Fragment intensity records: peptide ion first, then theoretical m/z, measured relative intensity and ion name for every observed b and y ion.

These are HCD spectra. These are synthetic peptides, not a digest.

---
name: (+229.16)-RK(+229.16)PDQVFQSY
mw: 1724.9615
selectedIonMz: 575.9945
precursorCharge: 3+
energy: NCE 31
peakList:
  729.44: 999  # b8 2+
  478.31: 719  # b4 2+
  665.41: 699  # b7 2+
  591.87: 370  # b6 2+
  182.08: 340  # y1
  269.11: 310  # y2
  772.95: 280  # b9 2+
  542.34: 220  # b5 2+
  372.27: 60  # b2 2+
  397.17: 20  # y3
  955.61: 20  # b4
  1329.80: 20  # b7

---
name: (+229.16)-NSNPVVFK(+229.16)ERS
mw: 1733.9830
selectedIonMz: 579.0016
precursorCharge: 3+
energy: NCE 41
peakList:
  545.29: 999  # b3
  431.25: 160  # b2
  994.59: 160  # y6
  741.41: 150  # b5
  895.52: 140  # y5
  344.21: 130  # b1
  1190.71: 130  # y8
  595.86: 120  # y8 2+
  748.45: 90  # y4
  262.15: 80  # y2
  840.48: 80  # b6
  737.43: 70  # b9 2+
  642.34: 60  # b4
  696.40: 50  # y10 2+
  652.88: 40  # y9 2+
  1093.66: 40  # y7
  448.26: 30  # y5 2+
  987.55: 30  # b7
  391.19: 20  # y3
  497.80: 20  # y6 2+
  672.91: 20  # b8 2+
  1391.78: 20  # y10
  1304.75: 10  # y9

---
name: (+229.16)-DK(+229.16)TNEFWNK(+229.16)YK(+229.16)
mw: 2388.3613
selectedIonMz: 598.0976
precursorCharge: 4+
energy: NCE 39
peakList:
  598.86: 999  # y5 2+
  376.28: 579  # y1
  345.20: 421  # b1
  523.80: 421  # b5 2+
  539.34: 368  # y2
  597.33: 315  # b6 2+
  459.28: 210  # b4 2+
  672.40: 210  # y6 2+
  505.82: 158  # y4 2+
  402.26: 105  # b3 2+
  448.80: 105  # y3 2+
  682.40: 105  # y10 3+
  747.39: 105  # b8 2+
  351.73: 53  # b2 2+
  690.37: 53  # b7 2+
  736.92: 53  # y7 2+
  793.94: 53  # y8 2+
  844.46: 53  # y9 2+
  1046.59: 53  # b5

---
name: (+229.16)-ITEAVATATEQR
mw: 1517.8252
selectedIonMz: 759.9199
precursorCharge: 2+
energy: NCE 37
peakList:
  303.18: 999  # y2
  644.38: 749  # b4
  343.25: 739  # b1
  1176.59: 729  # y11
  743.45: 659  # b5
  175.12: 589  # y1
  573.34: 539  # b3
  814.49: 470  # b6
  946.50: 380  # y9
  776.39: 290  # y7
  444.30: 250  # b2
  915.53: 220  # b7
  875.46: 210  # y8
  1075.54: 210  # y10
  705.35: 140  # y6
  604.30: 110  # y5
  986.57: 90  # b8
  1087.62: 80  # b9
  533.27: 70  # y4
  1216.66: 70  # b10
  432.22: 60  # y3

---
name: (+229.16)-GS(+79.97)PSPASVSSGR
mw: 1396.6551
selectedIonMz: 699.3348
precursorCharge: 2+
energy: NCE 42
peakList:
  944.48: 999  # y10
  287.19: 579  # b1
  760.39: 440  # y8
  175.12: 360  # y1
  454.19: 190  # b2
  406.20: 180  # y4
  319.17: 140  # y3
  592.30: 110  # y6
  505.27: 100  # y5
  232.14: 90  # y2
  847.43: 90  # y9
  424.22: 60  # y9 2+
  638.27: 60  # b4
  663.34: 60  # y7
  806.36: 30  # b6
  380.70: 20  # y8 2+

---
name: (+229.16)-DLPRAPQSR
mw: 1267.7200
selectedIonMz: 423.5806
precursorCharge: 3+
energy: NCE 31
peakList:
  462.77: 999  # y8 2+
  345.20: 500  # b1
  487.26: 385  # y4
  458.28: 357  # b2
  558.30: 314  # y5
  356.22: 257  # b4 2+
  244.13: 185  # y4 2+
  504.30: 185  # b7 2+
  175.12: 171  # y1
  547.81: 143  # b8 2+
  406.23: 128  # y7 2+
  391.74: 86  # b5 2+
  390.21: 57  # y3
  262.15: 43  # y2
  279.65: 29  # y5 2+
  440.27: 29  # b6 2+

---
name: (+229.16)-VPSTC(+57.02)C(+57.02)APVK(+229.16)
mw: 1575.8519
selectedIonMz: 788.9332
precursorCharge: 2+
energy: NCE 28
peakList:
  329.24: 999  # b1
  1248.63: 559  # y9
  624.82: 390  # y9 2+
  572.40: 240  # y3
  376.28: 140  # y1
  643.43: 60  # y4
  1005.47: 60  # b7
  803.46: 50  # y5
  934.43: 30  # b6
  963.50: 30  # y6
  1201.59: 30  # b9
  513.32: 20  # b3
  614.37: 20  # b4
  774.40: 20  # b5
  1064.54: 20  # y7
  1151.58: 20  # y8
  426.29: 10  # b2

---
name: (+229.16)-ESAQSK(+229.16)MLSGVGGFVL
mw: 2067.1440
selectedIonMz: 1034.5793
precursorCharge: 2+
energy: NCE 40
peakList:
  739.41: 999  # b10 2+
  845.96: 709  # b13 2+
  817.45: 579  # b12 2+
  667.38: 569  # b8 2+
  710.90: 569  # b9 2+
  359.21: 529  # b1
  645.34: 400  # b4
  446.24: 330  # b2
  788.94: 290  # b11 2+
  732.37: 250  # b5
  231.17: 240  # y2
  517.28: 240  # b3
  1089.63: 170  # b6
  919.50: 130  # b14 2+
  1220.67: 130  # b7
  1420.79: 80  # b9

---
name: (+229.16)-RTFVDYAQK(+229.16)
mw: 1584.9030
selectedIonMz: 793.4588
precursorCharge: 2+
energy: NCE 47
peakList:
  848.48: 999  # b5
  376.28: 649  # y1
  386.27: 470  # b1
  504.33: 250  # y2
  738.43: 250  # y4
  733.46: 220  # b4
  424.75: 190  # b5 2+
  575.37: 190  # y3
  487.32: 140  # b2
  634.39: 120  # b3
  853.46: 90  # y5
  1210.64: 70  # b8
  1011.55: 50  # b6
  1082.58: 50  # b7
  952.53: 40  # y6
  1099.60: 40  # y7

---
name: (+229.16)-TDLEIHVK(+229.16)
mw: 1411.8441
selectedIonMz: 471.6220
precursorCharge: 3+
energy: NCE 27
peakList:
  475.34: 999  # y2
  469.76: 879  # b6 2+
  306.71: 809  # y3 2+
  688.37: 719  # b4
  376.28: 639  # y1
  801.46: 539  # b5
  363.25: 490  # y4 2+
  612.40: 240  # y3
  484.31: 230  # y6 2+
  446.24: 210  # b2
  519.30: 140  # b7 2+
  559.33: 90  # b3
  725.49: 20  # y4
  938.51: 10  # b6

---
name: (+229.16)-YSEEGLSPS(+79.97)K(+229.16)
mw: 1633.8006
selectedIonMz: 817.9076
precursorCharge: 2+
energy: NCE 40
peakList:
  393.23: 999  # b1
  795.37: 989  # b5
  376.28: 969  # y1
  609.31: 819  # b3
  738.35: 769  # b4
  908.46: 709  # b6
  995.49: 509  # b7
  480.27: 500  # b2